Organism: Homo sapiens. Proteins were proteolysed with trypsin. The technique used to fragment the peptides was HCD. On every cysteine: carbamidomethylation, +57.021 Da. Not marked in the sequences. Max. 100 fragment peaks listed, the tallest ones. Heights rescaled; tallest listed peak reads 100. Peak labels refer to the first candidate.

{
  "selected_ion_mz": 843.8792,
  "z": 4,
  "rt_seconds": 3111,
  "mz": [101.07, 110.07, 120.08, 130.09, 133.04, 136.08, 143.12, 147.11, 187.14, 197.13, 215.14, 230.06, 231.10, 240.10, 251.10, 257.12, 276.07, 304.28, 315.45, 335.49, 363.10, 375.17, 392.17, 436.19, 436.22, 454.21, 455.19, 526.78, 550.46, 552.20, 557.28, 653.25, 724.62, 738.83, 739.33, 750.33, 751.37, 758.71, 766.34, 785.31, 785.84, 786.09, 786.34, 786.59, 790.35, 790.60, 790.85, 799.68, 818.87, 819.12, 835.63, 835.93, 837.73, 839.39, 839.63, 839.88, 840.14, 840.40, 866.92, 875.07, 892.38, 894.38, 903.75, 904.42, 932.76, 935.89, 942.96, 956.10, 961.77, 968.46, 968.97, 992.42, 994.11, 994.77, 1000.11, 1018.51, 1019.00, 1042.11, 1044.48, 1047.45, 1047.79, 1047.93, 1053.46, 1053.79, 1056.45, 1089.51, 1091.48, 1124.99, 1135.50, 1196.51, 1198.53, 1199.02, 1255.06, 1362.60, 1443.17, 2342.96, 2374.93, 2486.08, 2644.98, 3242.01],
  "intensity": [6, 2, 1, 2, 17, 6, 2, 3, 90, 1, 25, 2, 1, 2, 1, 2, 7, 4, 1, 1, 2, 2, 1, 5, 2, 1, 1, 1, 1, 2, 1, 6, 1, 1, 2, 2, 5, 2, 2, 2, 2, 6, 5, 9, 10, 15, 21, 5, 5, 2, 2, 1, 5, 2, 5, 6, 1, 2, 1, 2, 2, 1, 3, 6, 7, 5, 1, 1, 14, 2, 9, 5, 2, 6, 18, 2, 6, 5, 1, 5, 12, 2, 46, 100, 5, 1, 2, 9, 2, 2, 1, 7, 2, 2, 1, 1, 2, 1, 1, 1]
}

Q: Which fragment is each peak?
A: y1 (147.11); y3 (436.19); y6 (785.31); y14^2+ (892.38); y15^2+ (935.89); y16^2+ (992.42); y17^2+ (1056.45); y18^2+ (1124.99); y18^3+ (750.33); y19^2+ (1198.53); y20^2+ (1255.06); y22^3+ (903.75); y23^3+ (932.76); y24^3+ (961.77); y25^3+ (1000.11); y26^3+ (1053.46); y26^4+ (790.35); b2 (215.14); b3 (375.17); y1-NH3 (130.09); y17-H2O^2+ (1047.45); y17-NH3^2+ (1047.93); b2-H2O (197.13); a2 (187.14); precursor-NH3^4+ (839.63); int CD (276.07); int CDS (363.10); Q immonium (101.07); H immonium (110.07); F immonium (120.08); C(cam) immonium (133.04); Y immonium (136.08); y26^4+ M+1 (790.60); y26^4+ M+2 (790.85); precursor-NH3^4+ M+1 (839.88); y26^3+ M+1 (1053.79)

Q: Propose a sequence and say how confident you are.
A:
#1 TLCDSSSLLFHQISPSRDNHYEFSDCEK (prob. 99%)